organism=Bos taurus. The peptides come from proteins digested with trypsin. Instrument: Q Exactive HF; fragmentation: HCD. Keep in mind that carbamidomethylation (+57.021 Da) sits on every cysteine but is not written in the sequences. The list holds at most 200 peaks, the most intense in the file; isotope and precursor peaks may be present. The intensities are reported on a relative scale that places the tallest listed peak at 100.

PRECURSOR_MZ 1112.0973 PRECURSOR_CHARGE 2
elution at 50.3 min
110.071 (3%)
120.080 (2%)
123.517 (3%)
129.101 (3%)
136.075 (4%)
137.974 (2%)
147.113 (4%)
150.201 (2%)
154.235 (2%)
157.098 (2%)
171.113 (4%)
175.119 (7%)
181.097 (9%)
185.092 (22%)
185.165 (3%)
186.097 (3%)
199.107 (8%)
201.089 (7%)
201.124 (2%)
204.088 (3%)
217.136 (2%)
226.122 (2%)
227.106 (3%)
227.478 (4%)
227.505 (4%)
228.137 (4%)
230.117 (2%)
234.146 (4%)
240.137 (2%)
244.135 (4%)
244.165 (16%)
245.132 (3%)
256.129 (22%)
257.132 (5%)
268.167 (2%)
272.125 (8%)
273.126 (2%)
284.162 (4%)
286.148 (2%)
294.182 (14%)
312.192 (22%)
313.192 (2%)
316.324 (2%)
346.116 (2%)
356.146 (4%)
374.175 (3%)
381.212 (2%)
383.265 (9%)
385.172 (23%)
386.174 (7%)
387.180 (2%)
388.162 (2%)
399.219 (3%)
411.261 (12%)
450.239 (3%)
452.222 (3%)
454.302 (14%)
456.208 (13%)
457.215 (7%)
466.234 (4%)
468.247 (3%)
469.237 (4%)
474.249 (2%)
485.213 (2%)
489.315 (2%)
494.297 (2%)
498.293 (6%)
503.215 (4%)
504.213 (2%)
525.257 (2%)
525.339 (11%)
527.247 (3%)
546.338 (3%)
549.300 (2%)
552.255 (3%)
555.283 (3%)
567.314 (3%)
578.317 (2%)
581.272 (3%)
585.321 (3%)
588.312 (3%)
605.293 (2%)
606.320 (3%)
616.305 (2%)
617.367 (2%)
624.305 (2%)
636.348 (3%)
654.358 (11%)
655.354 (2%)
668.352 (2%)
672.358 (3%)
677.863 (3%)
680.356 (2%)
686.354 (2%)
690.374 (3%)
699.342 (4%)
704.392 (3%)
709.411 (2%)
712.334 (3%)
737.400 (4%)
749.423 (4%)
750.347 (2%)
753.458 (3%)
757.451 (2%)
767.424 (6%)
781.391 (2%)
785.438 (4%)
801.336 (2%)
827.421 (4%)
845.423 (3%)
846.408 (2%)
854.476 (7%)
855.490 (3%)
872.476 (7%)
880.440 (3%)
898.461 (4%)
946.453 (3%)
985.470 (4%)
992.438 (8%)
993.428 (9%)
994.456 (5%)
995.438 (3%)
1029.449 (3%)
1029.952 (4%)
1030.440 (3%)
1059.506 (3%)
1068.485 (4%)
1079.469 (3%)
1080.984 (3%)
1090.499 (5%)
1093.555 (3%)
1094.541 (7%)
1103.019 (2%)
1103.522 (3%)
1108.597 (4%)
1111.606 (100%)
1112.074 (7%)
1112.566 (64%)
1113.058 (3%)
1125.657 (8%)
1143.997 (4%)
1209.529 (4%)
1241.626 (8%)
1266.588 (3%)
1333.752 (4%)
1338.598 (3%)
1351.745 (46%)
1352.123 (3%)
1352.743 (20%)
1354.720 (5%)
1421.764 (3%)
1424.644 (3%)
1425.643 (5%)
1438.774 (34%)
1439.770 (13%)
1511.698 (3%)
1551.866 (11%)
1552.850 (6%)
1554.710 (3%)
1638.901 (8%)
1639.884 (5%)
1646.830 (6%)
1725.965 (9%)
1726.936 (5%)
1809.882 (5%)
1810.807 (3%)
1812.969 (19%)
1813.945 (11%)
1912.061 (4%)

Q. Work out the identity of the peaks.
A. 129.101 [y1-H2O], 147.113 [y1], 157.098 [int. SP-CO], 171.113 [a2], 181.097 [b2-H2O], 185.092 [int. SP], 186.097 [int. SP M+1], 199.107 [b2], 201.089 [int. EA], 201.124 [int. SL], 244.165 [y2], 294.182 [b3-H2O], 312.192 [b3], 383.265 [a4], 385.172 [int. PEGT], 386.174 [int. PEGT M+1], 387.180 [int. PEGT M+2], 411.261 [b4], 454.302 [y4], 498.293 [b5], 525.339 [y5], 567.314 [b6-H2O], 585.321 [b6], 654.358 [b7-H2O], 672.358 [b7], 753.458 [y7], 757.451 [a8], 767.424 [b8-H2O], 785.438 [b8], 854.476 [b9-H2O], 872.476 [b9], 898.461 [y18-NH3 2+], 1125.657 [y11], 1333.752 [y13-H2O], 1351.745 [y13], 1352.743 [y13 M+1], 1421.764 [y14-NH3], 1438.774 [y14], 1439.770 [y14 M+1], 1551.866 [y15], 1638.901 [y16], 1812.969 [y18], 1912.061 [y19]

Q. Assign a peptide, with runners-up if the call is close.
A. PTLVSSSLSPEGTLTVEAPLPK, probability 90%

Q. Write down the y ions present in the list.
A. y1, y2, y4, y5, y7, y11, y13, y14, y15, y16, y18 and y19.

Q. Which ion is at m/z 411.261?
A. What appears at m/z 411.261 is b4, namely the first 4 residues (PTLV), charge 1+.

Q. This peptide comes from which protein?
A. Heat shock protein beta-1 (HSPB1, Q3T149), residues 146 to 167.